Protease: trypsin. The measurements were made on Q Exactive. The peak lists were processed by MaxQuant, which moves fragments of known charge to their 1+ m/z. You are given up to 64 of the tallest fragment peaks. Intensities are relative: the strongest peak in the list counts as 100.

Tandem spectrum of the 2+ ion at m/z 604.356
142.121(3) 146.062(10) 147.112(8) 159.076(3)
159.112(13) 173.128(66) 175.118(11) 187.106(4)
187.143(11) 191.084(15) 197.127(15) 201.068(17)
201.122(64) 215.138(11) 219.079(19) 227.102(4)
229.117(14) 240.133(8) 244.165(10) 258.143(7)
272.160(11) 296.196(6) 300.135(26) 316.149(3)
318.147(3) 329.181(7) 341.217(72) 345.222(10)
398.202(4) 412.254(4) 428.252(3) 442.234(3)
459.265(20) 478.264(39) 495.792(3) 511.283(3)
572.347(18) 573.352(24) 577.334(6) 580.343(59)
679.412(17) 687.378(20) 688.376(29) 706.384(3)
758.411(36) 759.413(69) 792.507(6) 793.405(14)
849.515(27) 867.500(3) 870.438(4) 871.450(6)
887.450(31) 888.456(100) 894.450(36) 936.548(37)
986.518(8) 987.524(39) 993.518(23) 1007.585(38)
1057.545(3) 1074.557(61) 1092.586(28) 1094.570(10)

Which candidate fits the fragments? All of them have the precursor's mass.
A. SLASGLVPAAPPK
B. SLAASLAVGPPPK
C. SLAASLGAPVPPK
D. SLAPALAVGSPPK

It's A: SLASGLVPAAPPK.

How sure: confident, 99%
What each peak is: 147.112 is y1, 173.128 is a2, 201.122 is b2, 240.133 is internal PAA, 244.165 is y2, 258.143 is internal SGL, 272.160 is b3, 329.181 is internal LASG, 341.217 is y3, 398.202 is b5-H2O, 412.254 is y4, 511.283 is b6-H2O, 580.343 is y6, 679.412 is y7, 849.515 is y9, 936.548 is y10, 1007.585 is y11